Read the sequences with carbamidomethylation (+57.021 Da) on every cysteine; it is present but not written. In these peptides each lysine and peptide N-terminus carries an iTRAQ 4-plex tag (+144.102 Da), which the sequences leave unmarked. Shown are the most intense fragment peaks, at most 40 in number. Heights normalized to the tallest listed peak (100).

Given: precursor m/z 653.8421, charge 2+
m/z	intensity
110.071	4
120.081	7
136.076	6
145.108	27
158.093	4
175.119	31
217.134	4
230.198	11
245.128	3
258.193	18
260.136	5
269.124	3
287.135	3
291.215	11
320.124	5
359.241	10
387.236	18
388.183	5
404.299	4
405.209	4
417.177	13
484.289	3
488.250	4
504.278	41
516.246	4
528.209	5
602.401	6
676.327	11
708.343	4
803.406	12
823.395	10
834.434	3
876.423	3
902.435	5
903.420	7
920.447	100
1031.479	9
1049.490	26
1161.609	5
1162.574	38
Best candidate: LEPFGDVTER
Confidence in the match: confident, 99%
Mods: only the fixed ones
Monoisotopic mass: 1305.6687 Da
Cleavages seen: 7 of 9
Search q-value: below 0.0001
Protein match: Polypeptide N-acetylgalactosaminyltransferase 12 (Galnt12, Q8BGT9)
Protein positions: 399-408
Measured neutral mass: 1305.670 Da
Fragment ions:
920.447	y8
504.278	y4
175.119	y1
145.108	intact tag
1049.490	y9
258.193	b1
387.236	b2
417.177	PFGD internal
803.406	b6
676.327	y6
230.198	a1
823.395	y7
359.241	a2
1031.479	y9-H2O
120.081	Imm-F
903.420	y8-NH3
902.435	y8-H2O
320.124	FGD internal
388.183	y3-NH3
405.209	y3
516.246	y9-H2O²⁺
217.134	PF-CO internal
158.093	y1-NH3
287.135	y2-NH3
484.289	b3
245.128	PF internal

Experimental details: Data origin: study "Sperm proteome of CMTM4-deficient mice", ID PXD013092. The material is from Mus musculus. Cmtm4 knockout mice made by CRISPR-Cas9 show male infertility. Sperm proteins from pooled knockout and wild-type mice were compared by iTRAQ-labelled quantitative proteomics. Recorded for this sample: material: sperm; itraq mix: Cmtm4 knockout and wild type. Protease for the digest: trypsin. Mass spectrometer used: Q Exactive.